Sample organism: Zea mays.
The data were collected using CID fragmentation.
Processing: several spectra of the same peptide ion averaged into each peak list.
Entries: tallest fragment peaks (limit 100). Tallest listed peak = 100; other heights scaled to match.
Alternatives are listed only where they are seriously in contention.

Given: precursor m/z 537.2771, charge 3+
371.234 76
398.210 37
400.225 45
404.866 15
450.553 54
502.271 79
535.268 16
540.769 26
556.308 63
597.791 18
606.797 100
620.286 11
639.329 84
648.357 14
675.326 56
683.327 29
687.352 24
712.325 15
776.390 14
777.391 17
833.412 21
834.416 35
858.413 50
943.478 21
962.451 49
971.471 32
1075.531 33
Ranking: {"FLHHLEGHHMPVR": "99%"}
Molecular formula: C73H108N24O16S; Matched intensity: 76%; Bonds covered: 9 of 12; Stretches of unproven order: F1-L2, P11-R13
Peak assignments:
371.234  y3
398.210  b3
404.866  y10+++
450.553  y11+++
502.271  y4
535.268  b4
597.791  y10-H2O++
606.797  y10++
620.286  b10++
639.329  y5
648.357  b5
675.326  y11++
776.390  y6
777.391  b6
833.412  y7
834.416  b7
943.478  a8
962.451  y8
971.471  b8
1075.531  y9